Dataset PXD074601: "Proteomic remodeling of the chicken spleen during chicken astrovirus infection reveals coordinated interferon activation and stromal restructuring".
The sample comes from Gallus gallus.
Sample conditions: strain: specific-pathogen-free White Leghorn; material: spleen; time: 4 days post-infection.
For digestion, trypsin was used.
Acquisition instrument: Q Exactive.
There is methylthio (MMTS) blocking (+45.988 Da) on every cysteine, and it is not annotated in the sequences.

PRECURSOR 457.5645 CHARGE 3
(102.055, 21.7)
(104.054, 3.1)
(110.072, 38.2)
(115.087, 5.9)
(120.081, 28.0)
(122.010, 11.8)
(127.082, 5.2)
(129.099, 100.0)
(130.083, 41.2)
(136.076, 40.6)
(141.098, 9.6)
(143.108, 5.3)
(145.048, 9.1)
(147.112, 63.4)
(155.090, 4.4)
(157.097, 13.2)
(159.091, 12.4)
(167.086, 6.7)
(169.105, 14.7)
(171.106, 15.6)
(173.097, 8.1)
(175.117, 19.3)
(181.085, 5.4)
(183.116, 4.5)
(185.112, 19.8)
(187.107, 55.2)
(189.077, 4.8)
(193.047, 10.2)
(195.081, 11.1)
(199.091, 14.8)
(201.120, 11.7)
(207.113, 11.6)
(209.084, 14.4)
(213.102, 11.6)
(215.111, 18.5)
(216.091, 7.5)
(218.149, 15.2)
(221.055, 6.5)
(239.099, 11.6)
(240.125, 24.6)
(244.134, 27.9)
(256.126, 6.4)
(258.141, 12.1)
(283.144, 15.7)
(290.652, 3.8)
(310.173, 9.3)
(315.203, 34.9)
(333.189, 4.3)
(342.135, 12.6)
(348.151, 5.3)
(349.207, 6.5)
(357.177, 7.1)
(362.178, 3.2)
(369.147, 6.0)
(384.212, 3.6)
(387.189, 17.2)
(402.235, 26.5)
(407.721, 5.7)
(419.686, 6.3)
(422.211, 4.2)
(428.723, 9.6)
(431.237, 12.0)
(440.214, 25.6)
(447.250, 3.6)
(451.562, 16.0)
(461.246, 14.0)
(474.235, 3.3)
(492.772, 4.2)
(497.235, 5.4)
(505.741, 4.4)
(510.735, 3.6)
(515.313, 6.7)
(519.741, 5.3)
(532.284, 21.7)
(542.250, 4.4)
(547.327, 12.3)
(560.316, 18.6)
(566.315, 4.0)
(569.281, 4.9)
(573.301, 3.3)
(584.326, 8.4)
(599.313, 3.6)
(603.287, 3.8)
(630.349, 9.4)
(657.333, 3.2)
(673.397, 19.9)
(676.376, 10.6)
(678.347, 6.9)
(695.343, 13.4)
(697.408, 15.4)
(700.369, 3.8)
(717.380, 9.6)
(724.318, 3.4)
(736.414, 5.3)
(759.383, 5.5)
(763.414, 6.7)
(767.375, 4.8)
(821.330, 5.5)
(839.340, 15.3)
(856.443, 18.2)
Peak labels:
mz,ion
102.055,imm. E
147.112,y1
201.120,y2-NH3
218.149,y2
256.126,int(SPA)
315.203,y3
369.147,b3-H2O
387.189,int(EEK)
402.235,y4
419.686,b7-H2O++
428.723,y8++
451.562,prec-H2O+++
492.772,y9++
497.235,b4-H2O
515.313,y5
519.741,b9-H2O++
630.349,y6
724.318,b6-NH3
759.383,y7
839.340,b7-NH3
856.443,y8
Matches:
* QEEKPEDISPAK, confident
Chemical formula: C58H95N15O23 | Monoisotopic mass: 1369.6725 Da | Mass error: -0.6 ppm | Matched intensity: 24% | Bonds covered: 9 of 11 | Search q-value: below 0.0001